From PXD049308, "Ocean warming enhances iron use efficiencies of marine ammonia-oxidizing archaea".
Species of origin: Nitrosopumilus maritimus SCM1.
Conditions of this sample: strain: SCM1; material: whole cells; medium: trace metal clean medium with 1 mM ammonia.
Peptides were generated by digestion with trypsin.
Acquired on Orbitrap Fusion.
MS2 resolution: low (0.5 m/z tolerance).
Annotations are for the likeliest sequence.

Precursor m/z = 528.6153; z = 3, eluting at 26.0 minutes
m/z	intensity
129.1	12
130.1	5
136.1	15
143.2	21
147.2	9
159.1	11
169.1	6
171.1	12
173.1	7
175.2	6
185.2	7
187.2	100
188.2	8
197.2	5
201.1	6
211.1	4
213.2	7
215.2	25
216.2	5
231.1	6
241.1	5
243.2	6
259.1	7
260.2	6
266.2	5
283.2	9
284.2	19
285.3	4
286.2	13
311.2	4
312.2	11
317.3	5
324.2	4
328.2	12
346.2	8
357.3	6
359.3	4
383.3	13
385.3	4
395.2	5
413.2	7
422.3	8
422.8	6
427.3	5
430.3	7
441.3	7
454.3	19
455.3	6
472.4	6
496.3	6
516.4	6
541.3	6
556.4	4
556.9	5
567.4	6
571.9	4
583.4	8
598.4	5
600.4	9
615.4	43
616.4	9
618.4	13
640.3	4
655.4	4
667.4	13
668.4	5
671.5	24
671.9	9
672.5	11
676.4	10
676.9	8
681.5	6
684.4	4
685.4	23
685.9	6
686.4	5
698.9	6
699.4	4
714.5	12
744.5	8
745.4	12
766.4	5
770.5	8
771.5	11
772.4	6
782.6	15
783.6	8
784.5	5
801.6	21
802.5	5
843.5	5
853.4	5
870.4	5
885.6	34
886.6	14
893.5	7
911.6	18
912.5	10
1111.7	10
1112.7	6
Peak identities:
147.2 y1+ +K
284.2 y2+ +H
383.3 y3+ +V
454.3 y4+ +A
567.4 y5+ +L
681.5 y6+ +N
782.6 y7+ +T
911.6 y8+ +E
1111.7 y10+ +SI
556.4 y10++
685.4 y12++ +EE
215.2 b2+ +TI
129.1 y1-H2O+
266.2 y2-H2O+
676.4 y12-H2O++
197.2 b2-H2O+
655.4 b6-H2O+
187.2 a2+
783.6 y7+ 13C
912.5 y8+ 13C
Potential peptides:
- TIEESIETNLAVHK (confidence 99%)
Modifications: none
Molecular formula: C68H114N18O25
Error: +2.4 ppm
Cleavages seen: 10 of 13
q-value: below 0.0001
Protein match: Enolase (eno, A9A429)
Location: 166-179
Protein's organism: Nitrosopumilus maritimus